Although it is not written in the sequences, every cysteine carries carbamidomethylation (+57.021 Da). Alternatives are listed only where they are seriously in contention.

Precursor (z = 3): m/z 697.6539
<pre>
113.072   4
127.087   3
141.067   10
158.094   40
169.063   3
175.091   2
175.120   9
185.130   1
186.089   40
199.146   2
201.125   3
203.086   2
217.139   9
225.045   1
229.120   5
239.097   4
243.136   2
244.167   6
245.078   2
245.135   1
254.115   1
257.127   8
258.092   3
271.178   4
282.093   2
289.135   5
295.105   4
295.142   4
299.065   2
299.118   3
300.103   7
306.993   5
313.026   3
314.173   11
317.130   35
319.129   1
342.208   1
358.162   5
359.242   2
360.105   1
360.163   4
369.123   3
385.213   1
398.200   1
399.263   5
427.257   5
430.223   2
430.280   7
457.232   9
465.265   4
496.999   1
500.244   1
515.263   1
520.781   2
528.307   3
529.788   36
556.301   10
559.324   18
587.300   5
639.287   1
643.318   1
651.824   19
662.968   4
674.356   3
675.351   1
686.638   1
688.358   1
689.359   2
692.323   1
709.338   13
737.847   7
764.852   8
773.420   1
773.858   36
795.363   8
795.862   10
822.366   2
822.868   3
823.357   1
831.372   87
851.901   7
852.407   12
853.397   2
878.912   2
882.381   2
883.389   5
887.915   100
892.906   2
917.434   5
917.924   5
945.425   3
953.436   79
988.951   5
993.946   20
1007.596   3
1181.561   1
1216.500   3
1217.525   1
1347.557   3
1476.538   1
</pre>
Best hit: NAMLDEDEDERVDEAALR (firm)
Mods: none | Elemental formula: C83H135N25O36S | Calculated monoisotopic mass: 2089.9222 Da | Precursor error: +8.4 ppm | Matched intensity: 72% | Bond coverage: 16 of 17 | Protein match: Ubiquitin-associated domain-containing protein 1 (UBAC1, Q9BSL1) | Protein's organism: Homo sapiens | Observed mass: 2089.940 Da | Residues whose order the peaks leave open: A16-L17
Peak annotations: 175.120 is y1+ | 359.242 is y3+ | 430.280 is y4+ | 559.324 is y5+ | 674.356 is y6+ | 773.420 is y7+ | 465.265 is y8++ | 529.788 is y9++ | 587.300 is y10++ | 651.824 is y11++ | 709.338 is y12++ | 773.858 is y13++ | 831.372 is y14++ | 887.915 is y15++ | 953.436 is y16++ | 988.951 is y17++ | 186.089 is b2+ | 317.130 is b3+ | 271.178 is y2-NH3+ | 520.781 is y9-H2O++ | 764.852 is y13-H2O++ | 822.366 is y14-H2O++ | 878.912 is y15-H2O++ | 169.063 is b2-NH3+ | 299.118 is b3-H2O+ | 300.103 is b3-NH3+ | 158.094 is a2+ | 289.135 is a3+ | 175.091 is int. AM-CO | 185.130 is int. AL | 201.125 is int. LD-CO | 203.086 is int. AM | 217.139 is int. ML-CO | 229.120 is int. LD | 245.078 is int. DE | 245.135 is int. ML | 358.162 is int. LDE | 360.105 is int. DED | 360.163 is int. MLD | 385.213 is int. EAAL

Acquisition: The sample derives from Homo sapiens. MS2 fragmentation method: HCD.